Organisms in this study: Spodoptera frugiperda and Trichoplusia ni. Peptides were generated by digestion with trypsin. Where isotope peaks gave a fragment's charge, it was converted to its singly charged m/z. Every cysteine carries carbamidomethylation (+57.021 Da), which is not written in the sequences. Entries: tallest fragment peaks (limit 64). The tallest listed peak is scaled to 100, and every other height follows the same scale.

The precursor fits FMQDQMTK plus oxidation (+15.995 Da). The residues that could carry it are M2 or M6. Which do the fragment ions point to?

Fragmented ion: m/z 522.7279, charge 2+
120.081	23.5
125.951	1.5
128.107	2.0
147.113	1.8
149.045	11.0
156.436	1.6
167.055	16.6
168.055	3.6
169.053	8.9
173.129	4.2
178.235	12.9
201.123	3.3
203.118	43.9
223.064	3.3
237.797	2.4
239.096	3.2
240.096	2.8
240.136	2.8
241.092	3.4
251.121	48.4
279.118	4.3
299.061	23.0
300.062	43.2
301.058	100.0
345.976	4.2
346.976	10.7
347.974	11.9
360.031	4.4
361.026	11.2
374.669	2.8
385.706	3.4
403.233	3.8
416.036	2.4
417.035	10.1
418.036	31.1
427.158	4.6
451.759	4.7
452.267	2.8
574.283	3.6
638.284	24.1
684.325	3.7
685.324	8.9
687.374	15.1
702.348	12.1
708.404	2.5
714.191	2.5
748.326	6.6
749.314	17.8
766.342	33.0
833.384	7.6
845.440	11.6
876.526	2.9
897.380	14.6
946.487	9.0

Modified at M6: FMQDQM[+15.9949]TK. Ion(s) b2 at 279.118, y5 at 638.284 and y6 at 766.342: match for M6, no match for M2.

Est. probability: 99%
Identified fragments: {"251.121": "a2", "766.342": "y6", "638.284": "y5", "120.081": "immonium F", "749.314": "y6-NH3", "897.380": "y7", "702.348": "y6-CH4SO", "833.384": "y7-CH4SO", "748.326": "y6-H2O", "279.118": "b2", "574.283": "y5-CH4SO", "374.669": "y6-H2O(2+)", "147.113": "y1"}